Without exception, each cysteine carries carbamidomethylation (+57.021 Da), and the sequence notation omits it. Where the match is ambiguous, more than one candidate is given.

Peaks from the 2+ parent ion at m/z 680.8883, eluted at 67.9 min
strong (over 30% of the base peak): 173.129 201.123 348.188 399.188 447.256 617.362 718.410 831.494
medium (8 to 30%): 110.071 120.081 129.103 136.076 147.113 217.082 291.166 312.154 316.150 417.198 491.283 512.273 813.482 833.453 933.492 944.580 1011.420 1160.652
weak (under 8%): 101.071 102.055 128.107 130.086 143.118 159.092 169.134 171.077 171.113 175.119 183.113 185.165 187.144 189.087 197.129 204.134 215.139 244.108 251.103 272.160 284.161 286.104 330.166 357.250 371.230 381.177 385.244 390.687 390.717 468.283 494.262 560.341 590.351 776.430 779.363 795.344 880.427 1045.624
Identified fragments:
y1 +K: 147.11
y3 +GS: 291.17
y4 +G: 348.19
y5 +V: 447.26
y6 +I: 560.34
y7 +G: 617.36
y8 +T: 718.41
y9 +L: 831.49
y10 +I: 944.58
y11 +T: 1045.62
y12 +D: 1160.65
b2 +SI: 201.12
b3 +D: 316.15
b4 +T: 417.20
y1-H2O: 129.10
y1-NH3: 130.09
y9-H2O: 813.48
b2-H2O: 183.11
b4-H2O: 399.19
b5-H2O: 512.27
a2: 173.13
internal-GI-CO: 143.12
internal-GI: 171.11
internal-TI-CO: 187.14
internal-DT-CO: 189.09
internal-TI-H2O: 197.13
internal-TI: 215.14
internal-DT: 217.08
internal-LTG: 272.16
internal-IDT-H2O: 312.15
internal-IDT: 330.17
internal-TGIV: 371.23
internal-ILTG: 385.24
Call: SIDTILTGIVGGSK (confidence 99%)
Formula: C59H105N15O21; Error: +0.8 ppm; Bond coverage: 11 of 13; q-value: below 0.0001; Neutral mass: 1359.762 Da

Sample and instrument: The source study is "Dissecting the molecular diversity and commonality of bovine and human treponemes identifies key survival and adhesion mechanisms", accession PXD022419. The sample: organism: Treponema phagedenis; material: cell pellet. Proteolysis: trypsin. Source instrument: Q Exactive.